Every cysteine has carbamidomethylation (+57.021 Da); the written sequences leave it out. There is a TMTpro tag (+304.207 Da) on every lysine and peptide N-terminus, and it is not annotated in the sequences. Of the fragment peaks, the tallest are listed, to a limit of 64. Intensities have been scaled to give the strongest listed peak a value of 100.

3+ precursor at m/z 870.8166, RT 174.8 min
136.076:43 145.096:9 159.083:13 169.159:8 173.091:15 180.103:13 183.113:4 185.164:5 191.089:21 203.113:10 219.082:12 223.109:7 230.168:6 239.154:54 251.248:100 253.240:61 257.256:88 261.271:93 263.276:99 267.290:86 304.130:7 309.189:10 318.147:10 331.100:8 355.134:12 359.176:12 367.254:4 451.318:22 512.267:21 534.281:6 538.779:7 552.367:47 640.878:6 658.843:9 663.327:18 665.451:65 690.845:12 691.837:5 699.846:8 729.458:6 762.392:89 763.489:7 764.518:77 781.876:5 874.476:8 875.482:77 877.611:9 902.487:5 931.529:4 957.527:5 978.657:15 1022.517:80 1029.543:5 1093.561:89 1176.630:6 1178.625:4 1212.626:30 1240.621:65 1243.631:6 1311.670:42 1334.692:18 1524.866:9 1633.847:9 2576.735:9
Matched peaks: y1 +K 451.318, y2 +T 552.367, y3 +L 665.451, y4 +V 764.518, y5 +I 877.611, y6 +T 978.657, b2 +DN 534.281, b3 +E 663.327, b4 +V 762.392, b5 +L 875.482, b6 +M[Oxidation] 1022.517, b7 +A 1093.561, b8 +F 1240.621, b9 +A 1311.670, b8-CH4SO 1176.630, b10-CH4SO 1334.692, a8 1212.626, int(AT-CO) 145.096, int(AT) 173.091, int(M[Oxidation]A) 219.082, Y immonium 136.076
Peptide candidates:
1) DNEVLM[Oxidation]AFASYATIVLTK - 99%
PTMs: oxidation on M6; Intensity explained: 49%; Precursor neutral mass: 2609.428 Da

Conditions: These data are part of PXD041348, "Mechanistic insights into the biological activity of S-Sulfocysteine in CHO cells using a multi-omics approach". Sample species: Cricetulus griseus. The sample: run type: fraction series; strain: CHO-K1 GS; material: cells; extract: tryptic peptides, high pH reversed-phase fraction; fraction: fraction 1. For digestion, trypsin was used. Spectra from timsTOF Pro.